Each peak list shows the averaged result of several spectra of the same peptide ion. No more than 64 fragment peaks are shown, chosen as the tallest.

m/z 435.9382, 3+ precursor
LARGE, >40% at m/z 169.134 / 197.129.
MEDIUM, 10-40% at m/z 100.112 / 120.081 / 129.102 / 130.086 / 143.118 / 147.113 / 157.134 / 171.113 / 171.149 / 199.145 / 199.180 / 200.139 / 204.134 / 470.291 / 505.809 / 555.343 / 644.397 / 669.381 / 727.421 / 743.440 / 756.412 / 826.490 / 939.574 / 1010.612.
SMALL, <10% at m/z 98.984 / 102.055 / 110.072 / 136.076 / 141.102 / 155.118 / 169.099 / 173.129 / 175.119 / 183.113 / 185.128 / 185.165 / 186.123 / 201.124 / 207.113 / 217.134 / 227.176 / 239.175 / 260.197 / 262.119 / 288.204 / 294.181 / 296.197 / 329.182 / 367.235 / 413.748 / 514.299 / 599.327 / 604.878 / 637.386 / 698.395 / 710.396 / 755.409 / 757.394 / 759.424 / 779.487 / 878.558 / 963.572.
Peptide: PVVALVGRPNVGK
How sure: confident, 99%
Share of listed intensity explained: 62%; Bonds covered: 9 of 12; Order taken from the database: G7-R8, P9-V11
Matched peaks: a2 = 169.134; b2 = 197.129; y1-H2O = 129.102; y7 = 727.421; y8 = 826.490; y10^2 = 505.809; VA internal = 171.113; y11^2 = 555.343; y9^2 = 470.291; y1 = 147.113; VV-CO internal = 171.149; y10 = 1010.612; y2 = 204.134; y9 = 939.574; VA-CO internal = 143.118; y1-NH3 = 130.086; AL-CO internal = 157.134; VV internal = 199.145; AL internal = 185.128; y8^2 = 413.748; b3 = 296.197; y12^2 = 604.878; b4 = 367.235; y5 = 514.299; y2-H2O = 186.123; y7-NH3 = 710.396

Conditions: The sample comes from Escherichia coli. For these spectra the fragmentation method was HCD.